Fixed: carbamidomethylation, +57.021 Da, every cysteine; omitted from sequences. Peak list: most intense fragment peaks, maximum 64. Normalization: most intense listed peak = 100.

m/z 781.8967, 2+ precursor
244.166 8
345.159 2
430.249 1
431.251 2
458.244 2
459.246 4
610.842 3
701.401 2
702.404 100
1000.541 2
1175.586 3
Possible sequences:
1. M(+15.99)LSQSPGLSSAELAR (confidence 60%)
2. another sequence or form (confidence 40%)
Assigned peaks:
1000.541  y(10)

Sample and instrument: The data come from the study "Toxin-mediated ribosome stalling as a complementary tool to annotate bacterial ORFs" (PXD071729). Species of origin: Mycobacterium tuberculosis H37Rv. Cleavage enzyme: trypsin. Analysis was carried out on Orbitrap Eclipse.